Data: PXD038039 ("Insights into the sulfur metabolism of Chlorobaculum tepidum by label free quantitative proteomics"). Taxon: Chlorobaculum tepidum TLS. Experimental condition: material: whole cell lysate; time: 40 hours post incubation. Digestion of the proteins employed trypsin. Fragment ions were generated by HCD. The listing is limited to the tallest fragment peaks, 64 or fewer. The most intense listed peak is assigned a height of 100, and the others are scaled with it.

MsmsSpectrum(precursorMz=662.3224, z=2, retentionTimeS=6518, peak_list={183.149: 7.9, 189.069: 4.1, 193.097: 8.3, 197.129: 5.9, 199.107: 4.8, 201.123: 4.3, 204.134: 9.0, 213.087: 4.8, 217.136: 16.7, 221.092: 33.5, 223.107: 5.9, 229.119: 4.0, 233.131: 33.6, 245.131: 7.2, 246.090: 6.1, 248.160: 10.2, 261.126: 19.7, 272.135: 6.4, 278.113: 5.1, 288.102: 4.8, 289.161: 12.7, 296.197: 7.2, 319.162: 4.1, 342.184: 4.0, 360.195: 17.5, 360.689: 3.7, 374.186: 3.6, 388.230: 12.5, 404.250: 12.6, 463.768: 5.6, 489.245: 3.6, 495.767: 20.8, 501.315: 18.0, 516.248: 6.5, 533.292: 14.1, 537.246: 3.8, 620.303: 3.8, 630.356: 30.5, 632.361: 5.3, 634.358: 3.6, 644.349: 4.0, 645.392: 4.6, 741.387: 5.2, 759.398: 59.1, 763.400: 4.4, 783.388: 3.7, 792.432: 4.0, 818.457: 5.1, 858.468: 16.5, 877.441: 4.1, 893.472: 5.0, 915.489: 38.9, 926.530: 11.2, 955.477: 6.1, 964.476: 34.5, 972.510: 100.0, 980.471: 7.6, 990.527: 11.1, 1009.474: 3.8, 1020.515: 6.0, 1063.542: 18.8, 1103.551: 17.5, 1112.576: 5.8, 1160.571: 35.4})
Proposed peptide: YGMGGVEELVNR
ID confidence: 0.99
Modifications: none
Chemical formula: C56H90N16O19S
Calculated monoisotopic mass: 1322.6289 Da
Share of listed intensity explained: 52%
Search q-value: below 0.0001
From protein: C_GCAxxG_C_C family protein (CT0642, Q8KEP4)
Residues: 69-80
Observed mass: 1322.630 Da
Ions assigned:
189.069  internal GM
193.097  a2
201.123  internal VE-CO
221.092  b2
229.119  internal VE
246.090  internal GMG
272.135  y2-NH3
289.161  y2
388.230  y3
501.315  y4
630.356  y5
741.387  y6-H2O
759.398  y6
858.468  y7
915.489  y8
955.477  y9-NH3
972.510  y9
1103.551  y10
1160.571  y11
Further peaks fit a co-eluting peptide: M[+15.9949]LVSNMVEGVTK, 2+, precursor 662.34. Ions: y2 248.160, b2 261.126, b3 360.195, y4 404.250, y5 533.292, y6 632.361, y7 763.400, y8 877.441, y9 964.476, y10 1063.542